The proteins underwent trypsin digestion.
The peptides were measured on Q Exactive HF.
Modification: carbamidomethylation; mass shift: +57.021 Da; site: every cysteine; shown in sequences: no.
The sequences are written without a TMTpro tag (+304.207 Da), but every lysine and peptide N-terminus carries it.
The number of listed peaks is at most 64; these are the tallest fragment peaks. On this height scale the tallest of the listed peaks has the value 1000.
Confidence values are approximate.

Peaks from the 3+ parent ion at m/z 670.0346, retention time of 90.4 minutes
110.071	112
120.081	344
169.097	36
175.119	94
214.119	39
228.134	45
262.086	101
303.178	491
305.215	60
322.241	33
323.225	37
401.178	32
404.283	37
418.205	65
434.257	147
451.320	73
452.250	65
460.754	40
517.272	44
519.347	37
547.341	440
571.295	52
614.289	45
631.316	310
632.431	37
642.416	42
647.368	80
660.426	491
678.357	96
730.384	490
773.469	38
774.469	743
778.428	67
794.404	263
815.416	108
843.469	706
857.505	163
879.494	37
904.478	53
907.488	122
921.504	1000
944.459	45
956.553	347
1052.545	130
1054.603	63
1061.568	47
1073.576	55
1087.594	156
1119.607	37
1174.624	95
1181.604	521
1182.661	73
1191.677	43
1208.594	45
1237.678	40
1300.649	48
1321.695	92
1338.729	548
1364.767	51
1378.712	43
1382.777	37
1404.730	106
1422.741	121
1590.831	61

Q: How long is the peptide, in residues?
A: 14 residues long.

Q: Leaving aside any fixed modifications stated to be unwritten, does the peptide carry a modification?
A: The answer is yes: oxidation on M5.

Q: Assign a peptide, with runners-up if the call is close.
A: ELINM(+15.99)MLLVNVDQR [0.99]

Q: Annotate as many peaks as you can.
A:
| m/z | ion |
|---|---|
| 921.50 | b5 |
| 774.47 | b4 |
| 843.47 | y7 |
| 303.18 | y2 |
| 660.43 | b3 |
| 730.38 | y6 |
| 547.34 | b2 |
| 956.55 | y8 |
| 631.32 | y5 |
| 857.51 | b5-CH4SO |
| 1087.59 | y9 |
| 434.26 | b1 |
| 1052.55 | b6 |
| 262.09 | int(NM(+15.99)) |
| 175.12 | y1 |
| 418.21 | y3 |
| 305.22 | tag ion |
| 904.48 | b5-NH3 |
| 614.29 | y5-NH3 |
| 228.13 | int(IN) |
| 517.27 | y4 |
| 642.42 | b3-H2O |
| 214.12 | int(VN) |
| 632.43 | a3 |
| 519.35 | a2 |
| 401.18 | y3-NH3 |

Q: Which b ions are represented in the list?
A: b1, b2, b3, b4, b5 and b6.

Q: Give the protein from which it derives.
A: Serine/threonine-protein kinase DCLK1 (Dclk1, O08875), residues 315 to 328; the same sequence is also encoded elsewhere (other genes: 1).

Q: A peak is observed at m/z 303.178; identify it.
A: m/z 303.178, ion y2, the last 2 residues (QR), charge 1+.

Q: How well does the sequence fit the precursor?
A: Error in ppm: +0.1 (calculated m/z 670.0345).